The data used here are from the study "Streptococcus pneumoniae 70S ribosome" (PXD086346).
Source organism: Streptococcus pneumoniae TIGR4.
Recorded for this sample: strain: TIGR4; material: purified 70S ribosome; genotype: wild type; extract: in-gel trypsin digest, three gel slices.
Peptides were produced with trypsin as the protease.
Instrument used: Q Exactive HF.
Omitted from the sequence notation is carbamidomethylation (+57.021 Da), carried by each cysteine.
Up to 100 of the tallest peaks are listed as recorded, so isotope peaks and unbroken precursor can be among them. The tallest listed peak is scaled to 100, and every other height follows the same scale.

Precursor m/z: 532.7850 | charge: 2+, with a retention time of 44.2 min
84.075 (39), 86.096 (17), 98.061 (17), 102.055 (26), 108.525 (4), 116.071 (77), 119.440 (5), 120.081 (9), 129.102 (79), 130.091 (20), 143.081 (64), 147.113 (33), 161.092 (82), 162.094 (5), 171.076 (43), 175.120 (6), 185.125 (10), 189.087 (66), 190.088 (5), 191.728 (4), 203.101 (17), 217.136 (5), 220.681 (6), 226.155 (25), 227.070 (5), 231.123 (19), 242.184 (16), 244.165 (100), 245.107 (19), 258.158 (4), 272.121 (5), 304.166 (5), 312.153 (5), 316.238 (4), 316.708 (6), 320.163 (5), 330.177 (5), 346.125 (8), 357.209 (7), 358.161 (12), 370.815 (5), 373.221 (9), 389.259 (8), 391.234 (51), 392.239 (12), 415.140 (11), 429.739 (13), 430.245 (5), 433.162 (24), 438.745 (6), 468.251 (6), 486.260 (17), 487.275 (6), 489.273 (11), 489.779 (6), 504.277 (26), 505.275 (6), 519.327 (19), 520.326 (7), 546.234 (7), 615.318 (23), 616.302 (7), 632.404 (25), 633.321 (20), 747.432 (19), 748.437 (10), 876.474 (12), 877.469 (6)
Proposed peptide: STEDIKFPK (confidence 99%)
Calculated monoisotopic mass: 1063.5550 Da | Precursor mass error: +0.4 ppm | Share of listed intensity explained: 64% | Bonds covered: 8 of 8 | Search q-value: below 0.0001 | Protein's organism: Streptococcus pneumoniae | Stretches of unproven order: none
Assignments:
y1: 147.113
y2: 244.165
y3: 391.234
y4: 519.327
y5: 632.404
y5^2+: 316.708
y6: 747.432
y7: 876.474
y7^2+: 438.745
y8^2+: 489.273
b2: 189.087
b4: 433.162
b5: 546.234
y1-18: 129.102
y2-18: 226.155
y3-18: 373.221
y7-18^2+: 429.739
b2-18: 171.076
b4-18: 415.140
a2: 161.092
IK internal: 242.184
TED internal: 346.125
EDI internal: 358.161
DIKF internal: 504.277
Imm-L/I: 86.096
Imm-E: 102.055
Imm-F: 120.081
a2 iso1: 162.094
b2 iso1: 190.088
y3 iso1: 392.239
y7-18^2+ iso1: 430.245
y8^2+ iso1: 489.779
y4 iso1: 520.326
y6 iso1: 748.437